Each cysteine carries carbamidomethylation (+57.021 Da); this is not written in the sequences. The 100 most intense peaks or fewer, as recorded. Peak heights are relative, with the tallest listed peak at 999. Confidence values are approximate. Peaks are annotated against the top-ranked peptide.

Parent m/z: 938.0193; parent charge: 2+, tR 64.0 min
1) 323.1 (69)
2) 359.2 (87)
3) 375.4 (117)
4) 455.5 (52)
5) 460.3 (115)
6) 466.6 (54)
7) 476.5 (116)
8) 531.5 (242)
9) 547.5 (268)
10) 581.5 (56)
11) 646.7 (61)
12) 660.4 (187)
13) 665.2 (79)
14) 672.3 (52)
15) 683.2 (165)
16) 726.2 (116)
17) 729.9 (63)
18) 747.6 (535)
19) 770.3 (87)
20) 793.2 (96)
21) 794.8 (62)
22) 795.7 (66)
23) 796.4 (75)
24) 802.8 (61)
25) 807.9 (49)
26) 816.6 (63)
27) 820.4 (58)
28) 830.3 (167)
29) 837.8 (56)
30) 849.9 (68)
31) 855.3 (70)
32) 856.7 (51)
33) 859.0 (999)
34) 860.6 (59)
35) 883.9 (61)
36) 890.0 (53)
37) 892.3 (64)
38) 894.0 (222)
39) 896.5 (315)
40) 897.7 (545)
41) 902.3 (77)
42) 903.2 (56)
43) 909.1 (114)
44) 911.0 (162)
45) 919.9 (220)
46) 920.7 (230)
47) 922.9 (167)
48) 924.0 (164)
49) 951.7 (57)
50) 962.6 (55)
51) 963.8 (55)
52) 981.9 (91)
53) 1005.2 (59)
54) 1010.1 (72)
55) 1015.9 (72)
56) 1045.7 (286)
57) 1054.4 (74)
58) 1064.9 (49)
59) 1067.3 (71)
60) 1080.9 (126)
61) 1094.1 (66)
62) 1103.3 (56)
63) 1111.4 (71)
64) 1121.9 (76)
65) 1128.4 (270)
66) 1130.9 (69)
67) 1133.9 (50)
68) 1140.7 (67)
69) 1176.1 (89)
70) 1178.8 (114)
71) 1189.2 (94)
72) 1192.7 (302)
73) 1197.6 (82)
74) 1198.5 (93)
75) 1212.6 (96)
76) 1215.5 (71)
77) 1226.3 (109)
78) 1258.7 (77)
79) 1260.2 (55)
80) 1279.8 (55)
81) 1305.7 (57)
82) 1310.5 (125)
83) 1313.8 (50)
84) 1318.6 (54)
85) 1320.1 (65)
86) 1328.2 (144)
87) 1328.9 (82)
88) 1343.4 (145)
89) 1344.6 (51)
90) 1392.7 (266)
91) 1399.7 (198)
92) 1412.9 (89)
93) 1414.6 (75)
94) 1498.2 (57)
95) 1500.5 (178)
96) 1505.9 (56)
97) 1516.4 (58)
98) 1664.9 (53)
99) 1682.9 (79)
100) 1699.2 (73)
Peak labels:
375.4: y3
547.5: y5
660.4: y6
665.2: b7-H2O
683.2: b7
747.6: y7
830.3: b8
859.0: y16++
860.6: y8
1045.7: y10
1111.4: b11-NH3
1128.4: b11
1192.7: y11
1197.6: b12-H2O
1198.5: b12-NH3
1215.5: b12
1305.7: y12
1328.9: b13
1392.7: y13
1399.7: b14
1500.5: b15
1505.9: y14
1682.9: b17-H2O
Best hit: ASPNLSLFNAISLATSIR (0.99)
Modifications: none
Formula: C83H139N23O26
Mass error: -1.1 ppm
Cleavages seen: 12 of 17
Precursor neutral mass: 1874.024 Da

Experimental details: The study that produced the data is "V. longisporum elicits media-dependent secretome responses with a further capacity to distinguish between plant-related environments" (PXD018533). The sample comes from Verticillium longisporum. The sample: strain: Vl43; material: culture supernatant (exoproteome); medium: simulated xylem medium; time: 4 days in test medium after 4 days pre-culture. Proteins were digested with trypsin. Recorded with CID fragmentation (instrument: LTQ Orbitrap Velos). Fragment m/z values are accurate only to about 0.5.